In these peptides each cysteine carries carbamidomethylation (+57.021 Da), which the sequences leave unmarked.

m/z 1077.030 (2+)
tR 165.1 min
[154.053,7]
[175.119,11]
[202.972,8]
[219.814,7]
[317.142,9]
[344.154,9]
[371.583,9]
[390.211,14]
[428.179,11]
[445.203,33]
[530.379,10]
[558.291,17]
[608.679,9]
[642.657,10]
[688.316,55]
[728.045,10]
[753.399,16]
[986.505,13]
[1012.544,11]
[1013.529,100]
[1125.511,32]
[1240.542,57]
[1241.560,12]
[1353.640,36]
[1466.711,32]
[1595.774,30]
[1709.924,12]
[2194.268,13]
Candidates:
  TSQQLQLIDEQDSYIQSR isolated at M+1 (fairly confident)
PTMs: none; Chemical formula: C90H146N26O35; Matched intensity: 47%; Bond coverage: 10 of 17; Source protein: Syntaxin-5 (STX5, Q13190); Protein positions: 252-269; Species: Homo sapiens; Precursor neutral mass: 2152.045 Da (M+1 peak)
Peak labels: 175.119 is y(1), 390.211 is y(3), 753.399 is y(6), 1125.511 is y(9), 1240.542 is y(10), 1353.640 is y(11), 1466.711 is y(12), 317.142 is b(3), 445.203 is b(4), 558.291 is b(5), 428.179 is b(4)-NH3, 344.154 is internal SQQ

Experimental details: Species of origin: Homo sapiens. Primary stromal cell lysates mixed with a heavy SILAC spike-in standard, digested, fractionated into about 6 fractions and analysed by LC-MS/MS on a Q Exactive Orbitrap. The sample: method: SILAC spike-in standard, Q Exactive LC-MS/MS. The proteins were cleaved with trypsin. Fragmentation | HCD.